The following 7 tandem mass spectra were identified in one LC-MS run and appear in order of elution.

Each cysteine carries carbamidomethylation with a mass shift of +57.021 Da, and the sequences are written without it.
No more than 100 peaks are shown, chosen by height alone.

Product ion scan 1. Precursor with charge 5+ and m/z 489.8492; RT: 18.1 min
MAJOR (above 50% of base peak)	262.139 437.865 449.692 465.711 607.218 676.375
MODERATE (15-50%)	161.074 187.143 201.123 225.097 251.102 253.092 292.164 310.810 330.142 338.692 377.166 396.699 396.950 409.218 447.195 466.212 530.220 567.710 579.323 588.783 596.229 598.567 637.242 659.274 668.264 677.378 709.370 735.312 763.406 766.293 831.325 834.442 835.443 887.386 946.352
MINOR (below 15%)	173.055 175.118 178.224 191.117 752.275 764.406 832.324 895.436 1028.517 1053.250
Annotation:
175.118: y1
310.810: b10³⁺
338.692: y6²⁺
409.218: y3
465.711: b10²⁺
466.212: b10²⁺ isotope
579.323: y5
588.783: b12²⁺
676.375: y6
677.378: y6 isotope
763.406: y7
764.406: y7 isotope
834.442: y8
835.443: y8 isotope
1028.517: y10
First choice: GKSHPGGGDHVFIQGHASPGIYAR, probable, 90%
From protein: Pyruvate dehydrogenase E1 component (aceE, A0R0B0)

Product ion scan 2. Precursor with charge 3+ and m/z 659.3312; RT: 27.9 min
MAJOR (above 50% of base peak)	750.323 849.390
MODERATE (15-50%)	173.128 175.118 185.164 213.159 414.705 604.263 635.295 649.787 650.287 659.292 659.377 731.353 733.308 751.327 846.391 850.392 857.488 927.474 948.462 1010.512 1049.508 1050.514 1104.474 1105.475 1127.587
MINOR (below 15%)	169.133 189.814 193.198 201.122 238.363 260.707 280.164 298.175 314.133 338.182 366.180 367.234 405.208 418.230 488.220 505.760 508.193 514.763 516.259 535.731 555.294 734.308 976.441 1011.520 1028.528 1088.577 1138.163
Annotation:
173.128: internal VT-CO
175.118: y1
201.122: internal VT
280.164: internal PVT-H2O
298.175: internal PVT
314.133: internal PTD
366.180: b7²⁺
405.208: y3
414.705: b8²⁺
418.230: b4
505.760: b10-H2O²⁺
514.763: b10²⁺
555.294: b11-H2O²⁺
635.295: y5
731.353: b7
750.323: y6
751.327: y6 isotope
849.390: y7
850.392: y7 isotope
927.474: b9
948.462: y8
1010.512: b10-H2O
1011.520: b10-H2O isotope
1028.528: b10
1049.508: y9
1050.514: y9 isotope
1127.587: b11
First choice: TKSTPTDPVTVVDTETER, secure, 99%
From protein: inositol-phosphate phosphatase (suhB, I7FCA6)
Probable co-eluting peptide: LVEELEADENR, 2+, precursor 658.82. Ions: b2 213.159, y5 604.263, y6 733.308, y7 846.391, y9 1104.474

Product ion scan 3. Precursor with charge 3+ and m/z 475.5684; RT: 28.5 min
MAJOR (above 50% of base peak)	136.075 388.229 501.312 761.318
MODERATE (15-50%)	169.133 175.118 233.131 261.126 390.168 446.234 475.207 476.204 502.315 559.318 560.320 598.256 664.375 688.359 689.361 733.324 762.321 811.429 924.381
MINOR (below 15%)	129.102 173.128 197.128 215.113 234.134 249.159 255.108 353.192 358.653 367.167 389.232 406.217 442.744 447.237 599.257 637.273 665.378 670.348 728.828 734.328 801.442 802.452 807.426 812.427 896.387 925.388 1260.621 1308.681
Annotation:
136.075: Y immonium
175.118: y1
215.113: y2-NH3
255.108: b2-NH3
388.229: y4
389.232: y4 isotope
501.312: y5
502.315: y5 isotope
598.256: b5
599.257: b5 isotope
664.375: y6
665.378: y6 isotope
733.324: a6
734.328: a6 isotope
761.318: b6
762.321: b6 isotope
896.387: a7
924.381: b7
925.388: b7 isotope
First choice: DRPDNYYIGVGR, probable, 90%

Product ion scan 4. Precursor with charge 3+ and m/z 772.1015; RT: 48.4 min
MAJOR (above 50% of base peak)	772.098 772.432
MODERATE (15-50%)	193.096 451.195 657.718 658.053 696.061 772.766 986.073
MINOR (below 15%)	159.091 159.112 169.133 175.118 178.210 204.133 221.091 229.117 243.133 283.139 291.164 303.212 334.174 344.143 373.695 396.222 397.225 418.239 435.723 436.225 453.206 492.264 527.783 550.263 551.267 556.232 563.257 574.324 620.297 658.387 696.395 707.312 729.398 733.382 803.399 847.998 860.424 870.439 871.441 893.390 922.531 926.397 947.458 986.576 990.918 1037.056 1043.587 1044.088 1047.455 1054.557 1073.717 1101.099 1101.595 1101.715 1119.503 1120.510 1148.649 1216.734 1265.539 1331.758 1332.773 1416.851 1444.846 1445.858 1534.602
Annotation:
229.117: b2
303.212: y2
344.143: b3
418.239: y3
435.723: y7²⁺
436.225: y7²⁺ isotope
453.206: internal HLSD
492.264: y8²⁺
527.783: y9²⁺
574.324: b10²⁺
620.297: y5
657.718: y17³⁺
658.053: y17³⁺ isotope
658.387: y17³⁺ 2nd isotope
696.061: y18³⁺
696.395: y18³⁺ isotope
733.382: y6
772.098: precursor³⁺
772.432: precursor³⁺ isotope
772.766: precursor³⁺ 2nd isotope
847.998: b15²⁺
870.439: y7
871.441: y7 isotope
922.531: b8
986.073: y17²⁺
986.576: y17²⁺ isotope
1043.587: y18²⁺
1044.088: y18²⁺ isotope
1054.557: y9
1101.099: y19²⁺
1101.595: y19²⁺ isotope
1331.758: b12
1416.851: a13
1444.846: b13
1445.858: b13 isotope
First choice: IDDPILRVPQLAIHLSDDRK, secure, 99%
From protein: Probable M18 family aminopeptidase 2 (apeB, I7FLC6)

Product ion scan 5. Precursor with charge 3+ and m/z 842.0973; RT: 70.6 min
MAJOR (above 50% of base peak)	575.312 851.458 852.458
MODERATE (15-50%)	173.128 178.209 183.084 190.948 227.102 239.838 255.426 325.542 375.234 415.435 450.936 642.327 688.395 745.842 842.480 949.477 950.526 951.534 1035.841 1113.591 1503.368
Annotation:
227.102: internal PE
375.234: y3
575.312: y5
688.395: y6
851.458: y7
852.458: y7 isotope
950.526: y8
951.534: y8 isotope
1113.591: y9
First choice: ALPAMATAVSSNPEAYVYLAESIR, probable, 90%
From protein: Demethylmenaquinone methyltransferase (menG, A0QRH1)

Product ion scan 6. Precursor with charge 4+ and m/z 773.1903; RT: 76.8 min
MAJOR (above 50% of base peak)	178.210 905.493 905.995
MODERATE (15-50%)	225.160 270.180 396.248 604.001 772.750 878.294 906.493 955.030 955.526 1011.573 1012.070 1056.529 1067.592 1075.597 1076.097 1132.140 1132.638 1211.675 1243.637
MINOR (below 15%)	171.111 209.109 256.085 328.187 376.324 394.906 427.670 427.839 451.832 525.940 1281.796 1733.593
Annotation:
171.111: b2
270.180: b3
604.001: y15³⁺
905.493: y15²⁺
905.995: y15²⁺ isotope
906.493: y15²⁺ 2nd isotope
955.030: y16²⁺
955.526: y16²⁺ isotope
1011.573: y17²⁺
1012.070: y17²⁺ isotope
1075.597: y18²⁺
1076.097: y18²⁺ isotope
1132.140: y19²⁺
1132.638: y19²⁺ isotope
1243.637: y10
First choice: VAVIGTGASAIQIVPEIVKDVAELHLYQR, probable, 90%

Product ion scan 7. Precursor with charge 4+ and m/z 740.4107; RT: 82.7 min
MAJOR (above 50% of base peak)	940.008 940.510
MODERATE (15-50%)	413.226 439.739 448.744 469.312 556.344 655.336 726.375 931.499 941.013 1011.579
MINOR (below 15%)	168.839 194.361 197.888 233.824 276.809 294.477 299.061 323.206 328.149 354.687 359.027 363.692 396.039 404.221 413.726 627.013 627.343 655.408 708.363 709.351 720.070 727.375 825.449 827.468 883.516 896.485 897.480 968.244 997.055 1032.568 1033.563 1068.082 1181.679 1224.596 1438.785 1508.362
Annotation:
323.206: internal PPK
328.149: internal PET
469.312: y4
556.344: y5
627.013: y17³⁺
627.343: a7
655.336: b7
655.408: y6
708.363: b8-H2O
709.351: b8-NH3
726.375: b8
727.375: b8 isotope
825.449: b9
883.516: y8
896.485: b10
931.499: y17-NH3²⁺
940.008: y17²⁺
940.510: y17²⁺ isotope
941.013: y17²⁺ 2nd isotope
1011.579: y9
1181.679: y11
1438.785: y13
First choice: QLAAAAEAVAALPETIQEAVQEVVSPPKK, probable, 90%
From protein: Cell wall synthesis protein CwsA (cwsA, A0QNF5)

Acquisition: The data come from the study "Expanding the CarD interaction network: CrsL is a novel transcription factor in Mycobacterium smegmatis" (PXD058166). Organism of origin: Mycolicibacterium smegmatis. Recorded for this sample: material: cells; genotype: ApeB-FLAG; treatment: anhydrotetracycline induction; dose: 10 ng/mL anhydrotetracycline; time: stationary phase (24 h); medium: Middlebrook 7H9 with 0.2% glycerol and 0.05% Tween 80; extract: anti-FLAG immunoprecipitation eluate. Proteolytic enzyme: trypsin. MS2 spectra: HCD, acquired on Orbitrap Fusion Lumos.